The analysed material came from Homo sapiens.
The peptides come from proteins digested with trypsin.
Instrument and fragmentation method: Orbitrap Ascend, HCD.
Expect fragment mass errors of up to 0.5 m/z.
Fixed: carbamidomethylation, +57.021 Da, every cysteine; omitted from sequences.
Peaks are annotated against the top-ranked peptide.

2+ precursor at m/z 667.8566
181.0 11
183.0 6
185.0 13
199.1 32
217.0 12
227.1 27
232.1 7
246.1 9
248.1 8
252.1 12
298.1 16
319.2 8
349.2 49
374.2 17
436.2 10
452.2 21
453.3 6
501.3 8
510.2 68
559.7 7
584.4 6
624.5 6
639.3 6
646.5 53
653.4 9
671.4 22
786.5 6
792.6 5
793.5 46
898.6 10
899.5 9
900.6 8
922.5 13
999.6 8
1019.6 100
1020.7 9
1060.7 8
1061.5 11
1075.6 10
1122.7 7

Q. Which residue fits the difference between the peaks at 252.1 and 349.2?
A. Between the peaks lies a gap of 97.1, matching proline (P), for which the residue mass is 97.1.

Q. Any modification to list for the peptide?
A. Yes, the following: a heavy SILAC label on K12.

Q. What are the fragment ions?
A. {"252.1": "y(2)", "349.2": "y(3)", "436.2": "y(4)", "646.5": "y(6)", "793.5": "y(7)", "922.5": "y(8)", "1019.6": "y(9)", "510.2": "y(9)++", "559.7": "y(10)++", "217.0": "b(2)", "786.5": "b(7)", "501.3": "y(9)-H2O++", "199.1": "b(2)-H2O", "298.1": "b(3)-H2O", "671.4": "b(6)-H2O", "1020.7": "y(9) iso1"}

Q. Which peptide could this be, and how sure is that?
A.
1. ESVPEFPLSPPK(+8.01) | 0.99

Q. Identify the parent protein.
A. Stathmin (STMN1, P16949), residues 30 to 41.